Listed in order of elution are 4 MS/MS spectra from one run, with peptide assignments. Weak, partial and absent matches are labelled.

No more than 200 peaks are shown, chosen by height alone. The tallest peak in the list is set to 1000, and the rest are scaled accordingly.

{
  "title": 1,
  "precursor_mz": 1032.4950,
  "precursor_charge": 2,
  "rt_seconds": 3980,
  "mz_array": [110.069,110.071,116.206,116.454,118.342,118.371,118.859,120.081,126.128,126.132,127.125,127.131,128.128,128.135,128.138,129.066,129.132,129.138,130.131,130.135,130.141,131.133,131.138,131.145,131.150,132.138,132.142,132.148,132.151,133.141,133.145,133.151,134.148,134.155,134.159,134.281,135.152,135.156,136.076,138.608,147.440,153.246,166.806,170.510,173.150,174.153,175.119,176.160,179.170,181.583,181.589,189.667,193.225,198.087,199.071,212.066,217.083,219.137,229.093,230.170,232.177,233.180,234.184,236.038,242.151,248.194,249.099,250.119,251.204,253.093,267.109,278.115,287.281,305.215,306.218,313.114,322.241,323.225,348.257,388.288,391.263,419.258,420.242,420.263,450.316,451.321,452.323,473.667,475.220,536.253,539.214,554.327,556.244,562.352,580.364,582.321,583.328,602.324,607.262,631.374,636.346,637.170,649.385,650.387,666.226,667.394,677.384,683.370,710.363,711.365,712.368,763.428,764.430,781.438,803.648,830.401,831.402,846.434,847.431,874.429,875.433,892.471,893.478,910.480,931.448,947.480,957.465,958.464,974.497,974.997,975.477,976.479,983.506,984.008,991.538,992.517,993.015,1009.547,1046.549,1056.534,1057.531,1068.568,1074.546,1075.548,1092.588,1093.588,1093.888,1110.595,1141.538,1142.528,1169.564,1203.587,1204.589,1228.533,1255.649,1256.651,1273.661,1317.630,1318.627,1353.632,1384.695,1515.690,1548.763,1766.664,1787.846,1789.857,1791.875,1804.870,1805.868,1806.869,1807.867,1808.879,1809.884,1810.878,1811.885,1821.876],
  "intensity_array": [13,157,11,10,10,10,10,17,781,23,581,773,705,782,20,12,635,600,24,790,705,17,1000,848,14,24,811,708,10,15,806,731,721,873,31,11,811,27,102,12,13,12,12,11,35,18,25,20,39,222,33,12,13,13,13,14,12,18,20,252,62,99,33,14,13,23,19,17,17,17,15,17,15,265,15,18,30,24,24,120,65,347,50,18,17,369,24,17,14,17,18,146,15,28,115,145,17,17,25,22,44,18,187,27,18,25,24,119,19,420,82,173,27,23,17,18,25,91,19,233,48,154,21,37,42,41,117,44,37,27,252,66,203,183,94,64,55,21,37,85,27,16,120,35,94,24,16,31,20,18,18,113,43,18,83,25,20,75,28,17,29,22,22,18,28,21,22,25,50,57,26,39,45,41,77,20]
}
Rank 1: [TMTpro]-NYEYTVENS[Phospho]EK[TMTpro], secure
Calculated monoisotopic mass: 2062.9746 Da; Explained intensity: 86%; Taxon: Plasmodium falciparum
Labelled peaks:
y1 451.321
y2 580.364
y8 1353.632
b1 419.258
b2 582.321
b3 711.365
b4 874.429
b5 975.477
b6 1074.546
b7 1203.587
b8 1317.630
y2-18 562.352
y3-98 649.385
y4-98 763.428
y5-98 892.471
y6-98 991.538
y6-18^2 536.253
y7-98 1092.588
y8-98 1255.649
y9-98 1384.695
b5-18 957.465
b6-18 1056.534
b10-98 1515.690
a1 391.263
a2 554.327
a3 683.370
a4 846.434
a5 947.480
a6 1046.549
p-98^2 983.506
immonium Y 136.076
cleaved tag 305.215
tag reporter 126.128
tag reporter 126.132
tag reporter 127.125
tag reporter 127.131
tag reporter 128.128
tag reporter 128.135
tag reporter 128.138
tag reporter 129.132
tag reporter 129.138
tag reporter 130.131
tag reporter 130.135
tag reporter 130.141
tag reporter 131.133
tag reporter 131.138
tag reporter 131.145
tag reporter 131.150
tag reporter 132.138
tag reporter 132.142
tag reporter 132.148
tag reporter 132.151
tag reporter 133.141
tag reporter 133.145
tag reporter 133.151
tag reporter 134.148
tag reporter 134.155
tag reporter 134.159
tag reporter 135.152
tag reporter 135.156
cleaved tag isotope 306.218
b1 isotope 420.263
y1 isotope 452.323
b2 isotope 583.328
y3-98 isotope 650.387
b3 isotope 712.368
y4-98 isotope 764.430
a4 isotope 847.431
b4 isotope 875.433
y5-98 isotope 893.478
b5-18 isotope 958.464
b5 isotope 976.479
p-98^2 isotope 984.008
b6-18 isotope 1057.531
b6 isotope 1075.548
y7-98 isotope 1093.588
b7 isotope 1204.589
y8-98 isotope 1256.651
b8 isotope 1318.627

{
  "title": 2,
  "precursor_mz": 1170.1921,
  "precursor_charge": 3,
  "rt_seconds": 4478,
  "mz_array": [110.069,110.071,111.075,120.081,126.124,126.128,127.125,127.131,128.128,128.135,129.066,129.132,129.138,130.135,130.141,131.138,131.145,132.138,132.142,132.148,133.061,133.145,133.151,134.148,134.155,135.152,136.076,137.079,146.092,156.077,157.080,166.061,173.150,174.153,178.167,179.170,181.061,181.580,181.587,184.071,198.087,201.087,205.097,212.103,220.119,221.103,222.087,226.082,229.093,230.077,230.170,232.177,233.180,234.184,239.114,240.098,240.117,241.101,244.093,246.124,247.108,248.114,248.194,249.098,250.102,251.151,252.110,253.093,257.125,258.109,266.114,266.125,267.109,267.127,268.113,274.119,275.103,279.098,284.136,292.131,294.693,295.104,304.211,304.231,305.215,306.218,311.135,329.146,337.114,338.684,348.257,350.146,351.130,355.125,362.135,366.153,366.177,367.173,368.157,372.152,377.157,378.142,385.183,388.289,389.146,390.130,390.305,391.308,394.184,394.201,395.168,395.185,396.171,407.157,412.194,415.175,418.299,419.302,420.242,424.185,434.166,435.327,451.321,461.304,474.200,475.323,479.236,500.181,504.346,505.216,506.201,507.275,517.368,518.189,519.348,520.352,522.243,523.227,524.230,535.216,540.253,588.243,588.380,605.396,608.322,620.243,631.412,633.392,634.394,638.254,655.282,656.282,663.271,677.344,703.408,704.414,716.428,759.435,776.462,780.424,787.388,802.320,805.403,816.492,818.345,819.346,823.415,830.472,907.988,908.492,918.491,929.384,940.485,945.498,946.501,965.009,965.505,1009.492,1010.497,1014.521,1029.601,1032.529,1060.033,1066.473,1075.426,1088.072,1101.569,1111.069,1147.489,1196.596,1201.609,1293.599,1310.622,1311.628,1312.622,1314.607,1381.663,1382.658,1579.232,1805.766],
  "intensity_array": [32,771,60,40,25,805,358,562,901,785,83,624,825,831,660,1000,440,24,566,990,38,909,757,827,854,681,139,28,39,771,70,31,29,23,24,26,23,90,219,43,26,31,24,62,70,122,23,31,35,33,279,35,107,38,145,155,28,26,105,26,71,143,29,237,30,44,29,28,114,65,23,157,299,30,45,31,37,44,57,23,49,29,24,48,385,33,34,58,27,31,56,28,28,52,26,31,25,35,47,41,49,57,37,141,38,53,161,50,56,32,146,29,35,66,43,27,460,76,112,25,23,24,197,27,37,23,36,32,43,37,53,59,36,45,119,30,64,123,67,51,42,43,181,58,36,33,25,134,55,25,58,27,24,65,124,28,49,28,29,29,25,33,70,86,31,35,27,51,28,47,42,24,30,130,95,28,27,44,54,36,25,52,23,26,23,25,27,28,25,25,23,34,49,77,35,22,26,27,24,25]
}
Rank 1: [TMTpro]-LTNM[Oxidation]NDS[Phospho]YDAK[TMTpro]NSGFAEQYDQQQH, uncertain / [TMTpro]-LTNM[Oxidation]NDSY[Phospho]DAK[TMTpro]NSGFAEQYDQQQH, outside chance / [TMTpro]-LTNM[Oxidation]NDSYDAK[TMTpro]NS[Phospho]GFAEQYDQQQH, outside chance
The site of the modification is ambiguous.
Taxon: Plasmodium falciparum
Labelled peaks, assuming the first:
y1 156.077
y2 284.136
y3 412.194
y4 540.253
y5 655.282
y6 818.345
b1 418.299
b2 519.348
b3 633.392
b4 780.424
b6 1009.492
y2-18 266.125
y2-17 267.109
y3-18 394.184
y3-17 395.168
y3-17^2 198.087
y4-18 522.243
y4-17 523.227
y5-17 638.254
y7-17 929.384
b4-64 716.428
b5-64 830.472
b6-64 945.498
a1 390.305
a3 605.396
int SGF-18 274.119
int SGF 292.131
int AEQ-18 311.135
int AEQ 329.146
int DQQ 372.152
int QQQ 385.183
int QYD 407.157
int QYDQ 535.216
immonium H 110.071
immonium F 120.081
immonium Y 136.076
cleaved tag 305.215
tag reporter 126.124
tag reporter 126.128
tag reporter 127.125
tag reporter 127.131
tag reporter 128.128
tag reporter 128.135
tag reporter 129.132
tag reporter 129.138
tag reporter 130.135
tag reporter 130.141
tag reporter 131.138
tag reporter 131.145
tag reporter 132.138
tag reporter 132.142
tag reporter 132.148
tag reporter 133.145
tag reporter 133.151
tag reporter 134.148
tag reporter 134.155
tag reporter 135.152
immonium H isotope 111.075
immonium Y isotope 137.079
y1 isotope 157.080
y2-18 isotope 267.127
y2-17 isotope 268.113
cleaved tag isotope 306.218
a1 isotope 391.308
y3-18 isotope 395.185
y3-17 isotope 396.171
b1 isotope 419.302
b2 isotope 520.352
y4-17 isotope 524.230
b3 isotope 634.394
y5 isotope 656.282
b6-64 isotope 946.501
b6 isotope 1010.497

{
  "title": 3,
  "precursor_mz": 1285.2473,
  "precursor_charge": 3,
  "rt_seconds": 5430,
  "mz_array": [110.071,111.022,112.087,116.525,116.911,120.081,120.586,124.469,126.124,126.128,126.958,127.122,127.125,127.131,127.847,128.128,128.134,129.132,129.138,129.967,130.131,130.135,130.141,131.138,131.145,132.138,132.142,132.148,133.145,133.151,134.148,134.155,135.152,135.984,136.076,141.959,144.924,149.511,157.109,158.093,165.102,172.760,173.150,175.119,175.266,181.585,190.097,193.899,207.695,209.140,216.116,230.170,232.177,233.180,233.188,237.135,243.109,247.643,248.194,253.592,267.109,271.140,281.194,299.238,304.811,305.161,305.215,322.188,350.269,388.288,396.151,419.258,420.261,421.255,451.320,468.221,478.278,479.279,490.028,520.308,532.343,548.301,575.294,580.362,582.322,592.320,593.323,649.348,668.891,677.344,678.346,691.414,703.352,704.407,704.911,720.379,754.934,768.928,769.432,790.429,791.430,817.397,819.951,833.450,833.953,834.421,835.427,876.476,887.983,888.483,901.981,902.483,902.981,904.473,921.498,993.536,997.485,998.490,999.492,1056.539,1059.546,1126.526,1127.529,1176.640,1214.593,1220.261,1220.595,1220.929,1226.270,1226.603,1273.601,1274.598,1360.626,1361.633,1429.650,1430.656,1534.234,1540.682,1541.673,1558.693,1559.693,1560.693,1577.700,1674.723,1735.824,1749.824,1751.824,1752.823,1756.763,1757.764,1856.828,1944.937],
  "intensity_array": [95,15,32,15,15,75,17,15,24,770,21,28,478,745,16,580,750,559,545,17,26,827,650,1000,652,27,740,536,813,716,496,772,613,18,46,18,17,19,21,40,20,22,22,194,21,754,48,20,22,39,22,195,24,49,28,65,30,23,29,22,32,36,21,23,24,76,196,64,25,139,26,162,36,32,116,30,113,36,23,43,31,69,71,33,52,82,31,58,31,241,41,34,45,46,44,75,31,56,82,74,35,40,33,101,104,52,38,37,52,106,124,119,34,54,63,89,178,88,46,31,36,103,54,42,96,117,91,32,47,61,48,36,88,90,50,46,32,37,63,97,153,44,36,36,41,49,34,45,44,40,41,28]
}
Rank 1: [TMTpro]-NEEINK[TMTpro]AEEHVT[Phospho]DES[Phospho]SFEYNQNGVFR, probable / [TMTpro]-NEEINK[TMTpro]AEEHVT[Phospho]DESS[Phospho]FEYNQNGVFR, outside chance
The site of the modification is ambiguous.
Calculated monoisotopic mass: 3852.7167 Da; Explained intensity: 83%; Taxon: Plasmodium falciparum
Labelled peaks, assuming the first:
y1 175.119
y2 322.188
y3 421.255
y4 478.278
y5 592.320
y6 720.379
y7 834.421
y8 997.485
y9 1126.526
y10 1273.601
y11 1360.626
b1 419.258
b2 548.301
b3 677.344
b4 790.429
b5 904.473
b6^2 668.891
b7^2 704.407
b8^2 768.928
b9^2 833.450
b10^2 901.981
y1-18 157.109
y1-17 158.093
y2-17 305.161
y5-17 575.294
y6-17 703.352
y7-17 817.397
y12-98 1429.650
y13-98 1558.693
a2 520.308
a3 649.348
a5 876.476
int HV-28 209.140
int HV 237.135
int NQ 243.109
int EH 267.109
int NGV 271.140
int EEH 396.151
immonium H 110.071
immonium R-17 112.087
immonium F 120.081
immonium Y 136.076
cleaved tag 305.215
tag reporter 126.124
tag reporter 126.128
tag reporter 127.122
tag reporter 127.125
tag reporter 127.131
tag reporter 128.128
tag reporter 128.134
tag reporter 129.132
tag reporter 129.138
tag reporter 130.131
tag reporter 130.135
tag reporter 130.141
tag reporter 131.138
tag reporter 131.145
tag reporter 132.138
tag reporter 132.142
tag reporter 132.148
tag reporter 133.145
tag reporter 133.151
tag reporter 134.148
tag reporter 134.155
tag reporter 135.152
b1 isotope 420.261
y4 isotope 479.279
y5 isotope 593.323
b3 isotope 678.346
b7^2 isotope 704.911
b8^2 isotope 769.432
b4 isotope 791.430
b9^2 isotope 833.953
y7 isotope 835.427
b10^2 isotope 902.483
b10^2 2nd isotope 902.981
y8 isotope 998.490
y8 2nd isotope 999.492
y9 isotope 1127.529
y10 isotope 1274.598
y11 isotope 1361.633
y12-98 isotope 1430.656
y13-98 isotope 1559.693
y13-98 2nd isotope 1560.693

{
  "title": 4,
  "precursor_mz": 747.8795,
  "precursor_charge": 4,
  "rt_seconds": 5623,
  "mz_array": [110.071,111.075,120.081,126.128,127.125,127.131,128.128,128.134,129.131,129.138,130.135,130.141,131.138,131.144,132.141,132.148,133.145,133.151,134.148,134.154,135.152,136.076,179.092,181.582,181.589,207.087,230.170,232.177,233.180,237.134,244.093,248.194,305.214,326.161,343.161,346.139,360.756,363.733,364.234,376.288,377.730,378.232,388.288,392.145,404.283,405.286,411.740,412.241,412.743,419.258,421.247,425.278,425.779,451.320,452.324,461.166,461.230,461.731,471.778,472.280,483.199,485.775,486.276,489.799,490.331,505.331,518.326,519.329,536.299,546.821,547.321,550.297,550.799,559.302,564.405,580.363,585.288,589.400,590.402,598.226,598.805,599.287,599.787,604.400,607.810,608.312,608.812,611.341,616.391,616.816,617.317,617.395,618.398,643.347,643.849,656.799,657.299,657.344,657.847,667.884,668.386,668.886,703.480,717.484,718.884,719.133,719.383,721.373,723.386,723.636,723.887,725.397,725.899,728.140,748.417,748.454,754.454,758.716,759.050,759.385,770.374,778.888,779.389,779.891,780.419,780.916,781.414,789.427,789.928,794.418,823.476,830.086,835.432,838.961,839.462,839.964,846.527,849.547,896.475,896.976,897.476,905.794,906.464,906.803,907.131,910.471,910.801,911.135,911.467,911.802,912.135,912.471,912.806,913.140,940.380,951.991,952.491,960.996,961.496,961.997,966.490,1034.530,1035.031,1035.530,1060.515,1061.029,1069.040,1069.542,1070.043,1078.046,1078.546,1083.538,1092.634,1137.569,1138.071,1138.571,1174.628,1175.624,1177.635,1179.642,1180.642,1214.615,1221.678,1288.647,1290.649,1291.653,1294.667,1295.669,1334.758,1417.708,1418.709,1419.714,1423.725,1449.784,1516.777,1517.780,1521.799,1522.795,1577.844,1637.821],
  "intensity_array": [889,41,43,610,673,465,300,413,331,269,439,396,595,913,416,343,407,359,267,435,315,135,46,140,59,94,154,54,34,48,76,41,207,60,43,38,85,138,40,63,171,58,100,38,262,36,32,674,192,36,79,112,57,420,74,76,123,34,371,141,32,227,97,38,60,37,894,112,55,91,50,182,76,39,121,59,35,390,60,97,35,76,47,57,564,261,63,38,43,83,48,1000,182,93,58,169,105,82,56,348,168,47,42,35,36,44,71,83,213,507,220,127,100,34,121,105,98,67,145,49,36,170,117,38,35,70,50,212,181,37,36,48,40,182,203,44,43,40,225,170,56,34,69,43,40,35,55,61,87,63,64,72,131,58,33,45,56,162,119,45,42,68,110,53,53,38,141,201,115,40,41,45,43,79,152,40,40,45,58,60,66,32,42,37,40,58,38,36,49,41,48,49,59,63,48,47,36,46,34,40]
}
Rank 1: [TMTpro]-VNVHS[Phospho]FEDVQDLENEERLK[TMTpro], secure
Calculated monoisotopic mass: 2987.4887 Da; Explained intensity: 80%; Taxon: Plasmodium falciparum
Labelled peaks:
y1 451.320
y2 564.405
y3^2 360.756
y4 849.547
y4^2 425.278
y5^2 489.799
y6 1092.634
y6^2 546.821
y7 1221.678
y7^2 611.341
y8 1334.758
y8^2 667.884
y9 1449.784
y9^2 725.397
y10 1577.844
y10^2 789.427
y11^2 838.961
y12^2 896.475
y13^2 960.996
y14^2 1034.530
b1 404.283
b2 518.326
b3 617.395
b4 754.454
b4^2 377.730
b5^2 461.230
b7^2 599.287
b8^2 656.799
y3-17 703.480
y10-18^2 780.419
y10-17^2 780.916
y13-18^2 951.991
y15-98^2 1069.040
y16-98^2 1137.569
b5-98 823.476
b5-98^2 412.241
b6-98^2 485.775
b7-98^2 550.297
b8-98 1214.615
b8-98^2 607.810
b9-98^2 657.344
b10-98^2 721.373
b11-98^2 778.888
b12-98^2 835.432
a1 376.288
a2 490.331
a3 589.400
p-98^4 723.386
int VH 237.134
int QD 244.093
int DVQ 343.161
int FED 392.145
immonium H 110.071
immonium F 120.081
cleaved tag 305.214
tag reporter 126.128
tag reporter 127.125
tag reporter 127.131
tag reporter 128.128
tag reporter 128.134
tag reporter 129.131
tag reporter 129.138
tag reporter 130.135
tag reporter 130.141
tag reporter 131.138
tag reporter 131.144
tag reporter 132.141
tag reporter 132.148
tag reporter 133.145
tag reporter 133.151
tag reporter 134.148
tag reporter 134.154
tag reporter 135.152
immonium H isotope 111.075
b4^2 isotope 378.232
b1 isotope 405.286
b5-98^2 isotope 412.743
y4^2 isotope 425.779
y1 isotope 452.324
b5^2 isotope 461.731
b6-98^2 isotope 486.276
b2 isotope 519.329
y6^2 isotope 547.321
b7-98^2 isotope 550.799
a3 isotope 590.402
b7^2 isotope 599.787
b8-98^2 isotope 608.312
b8-98^2 2nd isotope 608.812
b3 isotope 618.398
b8^2 isotope 657.299
b9-98^2 isotope 657.847
y8^2 isotope 668.386
y8^2 2nd isotope 668.886
p-98^4 isotope 723.636
p-98^4 2nd isotope 723.887
y9^2 isotope 725.899
b11-98^2 isotope 779.389
b11-98^2 2nd isotope 779.891
y10-17^2 isotope 781.414
y10^2 isotope 789.928
y11^2 isotope 839.462
y11^2 2nd isotope 839.964
y12^2 isotope 896.976
y12^2 2nd isotope 897.476
y13-18^2 isotope 952.491
y13^2 isotope 961.496
y13^2 2nd isotope 961.997
y14^2 isotope 1035.031
y14^2 2nd isotope 1035.530
y15-98^2 isotope 1069.542
y15-98^2 2nd isotope 1070.043
y16-98^2 isotope 1138.071
y16-98^2 2nd isotope 1138.571

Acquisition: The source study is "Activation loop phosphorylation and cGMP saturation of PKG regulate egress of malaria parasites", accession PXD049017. Sample origin: Plasmodium falciparum 3D7. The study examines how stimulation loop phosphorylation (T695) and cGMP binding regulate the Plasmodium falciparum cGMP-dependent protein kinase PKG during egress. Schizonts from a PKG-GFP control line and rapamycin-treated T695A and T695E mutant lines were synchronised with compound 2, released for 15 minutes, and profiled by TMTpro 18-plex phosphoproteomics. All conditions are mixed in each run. Recorded for this sample: strain: 3D7; material: schizonts; treatment: compound 2 for 2 h then washout for 15 min; extract: phosphopeptides (SMOAC TiO2 and Fe-NTA), high pH reversed-phase fraction; tmt mix: PKG-GFP control, pkg T695A and pkg T695E lines (rapamycin treated), 3 biological x 2 technical replicates; fraction: 4. Proteins were subjected to digestion with trypsin. Instrument and fragmentation method: Orbitrap Eclipse, HCD.